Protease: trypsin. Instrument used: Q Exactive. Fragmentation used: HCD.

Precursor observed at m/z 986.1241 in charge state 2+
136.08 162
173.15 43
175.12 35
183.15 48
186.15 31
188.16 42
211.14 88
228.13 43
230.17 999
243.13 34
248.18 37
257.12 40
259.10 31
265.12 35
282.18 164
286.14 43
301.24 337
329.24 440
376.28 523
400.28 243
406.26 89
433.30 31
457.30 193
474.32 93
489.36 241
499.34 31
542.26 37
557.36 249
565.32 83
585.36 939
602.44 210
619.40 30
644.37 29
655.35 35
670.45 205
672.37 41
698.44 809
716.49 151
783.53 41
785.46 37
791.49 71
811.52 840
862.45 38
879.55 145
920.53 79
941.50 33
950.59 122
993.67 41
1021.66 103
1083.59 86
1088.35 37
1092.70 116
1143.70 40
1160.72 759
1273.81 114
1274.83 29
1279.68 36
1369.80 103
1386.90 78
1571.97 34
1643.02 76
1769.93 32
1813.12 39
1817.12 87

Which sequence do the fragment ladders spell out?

The precursor ion (m/z 986.1241, charge 2+) has a neutral mass of 1970.234 Da.

The y series is read from the C-terminus and starts from water plus a proton (19.018):
y1 376.28: +357.26 = K(+229.16)
y2 489.36: +113.08 = L/I
y3 602.44: +113.08 = L/I
y4 716.49: +114.05 = N
y5 879.55: +163.06 = Y
y6 950.59: +71.04 = A
y8 1160.72: +210.13 = perhaps L/I + P (order unknown)
y9 1273.81: +113.09 = L/I
y10 1386.90: +113.09 = L/I
y12 1571.97: +185.07 = perhaps A + N, or G + Q (order unknown)
y13 1643.02: +71.05 = A
From the end of the y ladder to the whole peptide (MH+): 328.22 = V with the terminal +229.16

Starting from a proton (1.007), the b series reads from the N-terminus:
b1 329.24: +328.23 = V with the terminal +229.16
b2 400.28: +71.04 = A
b3 457.30: +57.02 = G
b4 585.36: +128.06 = Q
b5 698.44: +113.08 = L/I
b6 811.52: +113.08 = L/I
b8 1021.66: +210.14 = perhaps L/I + P (order unknown)
b9 1092.70: +71.04 = A
b11 1369.80: +277.10 = perhaps N + Y (order unknown)
(MH+ - H2O) less the final b ion: 583.43 = a gap, left open

Putting the steps together: [TMT6plex]-VAGQLL(210.14 Da)AYNLLK[TMT6plex]. This is not a full sequence. Each L may be isoleucine.

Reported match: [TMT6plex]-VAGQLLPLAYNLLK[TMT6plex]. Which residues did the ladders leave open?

PL weighs 210.137, for the gap of 210.14.
Peptide mass: 1970.233 Da (calculated).

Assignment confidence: firm
What each peak is: y1 = 376.28 | y2 = 489.36 | y3 = 602.44 | y4 = 716.49 | y5 = 879.55 | y6 = 950.59 | y8 = 1160.72 | y9 = 1273.81 | y10 = 1386.90 | y12 = 1571.97 | y13 = 1643.02 | b1 = 329.24 | b2 = 400.28 | b3 = 457.30 | b4 = 585.36 | b5 = 698.44 | b6 = 811.52 | b8 = 1021.66 | b9 = 1092.70 | b11 = 1369.80 | y8-NH3 = 1143.70 | a1 = 301.24 | a4 = 557.36 | a5 = 670.45 | a6 = 783.53 | a8 = 993.67 | int(LP-CO) = 183.15 | int(LP) = 211.14 | int(NL) = 228.13 | int(AGQ) = 257.12 | int(PLA) = 282.18 | int(PLAYNL) = 672.37 | Imm-Y = 136.08 | whole tag = 230.17